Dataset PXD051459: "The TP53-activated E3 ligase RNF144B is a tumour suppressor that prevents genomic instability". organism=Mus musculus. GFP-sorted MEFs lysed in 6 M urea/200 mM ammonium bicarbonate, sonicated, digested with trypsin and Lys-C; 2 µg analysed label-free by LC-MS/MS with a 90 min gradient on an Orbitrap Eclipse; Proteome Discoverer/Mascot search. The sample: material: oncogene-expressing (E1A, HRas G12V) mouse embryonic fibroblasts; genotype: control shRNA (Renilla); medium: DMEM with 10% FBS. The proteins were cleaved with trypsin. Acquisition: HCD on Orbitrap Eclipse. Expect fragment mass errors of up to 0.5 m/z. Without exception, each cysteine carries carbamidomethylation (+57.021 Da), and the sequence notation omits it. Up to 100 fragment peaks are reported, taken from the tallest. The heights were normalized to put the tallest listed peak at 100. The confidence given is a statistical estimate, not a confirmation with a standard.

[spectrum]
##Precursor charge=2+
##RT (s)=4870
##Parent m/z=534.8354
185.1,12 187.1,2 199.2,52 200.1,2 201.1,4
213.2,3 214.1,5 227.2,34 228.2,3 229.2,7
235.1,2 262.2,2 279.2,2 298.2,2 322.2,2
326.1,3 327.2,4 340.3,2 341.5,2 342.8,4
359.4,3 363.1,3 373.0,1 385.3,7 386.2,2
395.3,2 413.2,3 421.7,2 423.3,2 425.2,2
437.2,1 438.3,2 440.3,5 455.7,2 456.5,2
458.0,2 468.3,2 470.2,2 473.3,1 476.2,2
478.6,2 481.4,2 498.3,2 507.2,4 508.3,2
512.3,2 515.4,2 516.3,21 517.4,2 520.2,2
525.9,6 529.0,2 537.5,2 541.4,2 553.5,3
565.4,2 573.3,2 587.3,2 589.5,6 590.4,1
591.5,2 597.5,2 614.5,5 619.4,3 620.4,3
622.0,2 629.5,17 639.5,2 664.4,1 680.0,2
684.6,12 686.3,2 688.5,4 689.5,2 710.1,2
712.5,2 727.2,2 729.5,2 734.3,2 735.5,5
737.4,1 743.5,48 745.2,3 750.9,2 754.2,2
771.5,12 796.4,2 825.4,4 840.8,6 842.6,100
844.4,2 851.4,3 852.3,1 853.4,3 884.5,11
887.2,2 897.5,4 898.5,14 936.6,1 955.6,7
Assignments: y7 842.6 | a2 199.2 | y6 743.5 | b2 227.2 | y4 516.3 | y5 629.5 | b6 684.6 | y3 385.3 | y2 229.2 | y8 955.6 | b4 440.3 | b5 553.5 | y4-18 498.3 | a3 298.2 | y4 isotope 517.4 | y3 isotope 386.2
Interpretation: LIVNLMRPL
Assignment confidence: near certain
Modified residues: none
Theoretical neutral mass: 1067.6525 Da
Precursor error: +3.5 ppm
Matched intensity: 57%
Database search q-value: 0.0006
Cleavage: one end was not made by the enzyme
Order taken from the database: P8-L9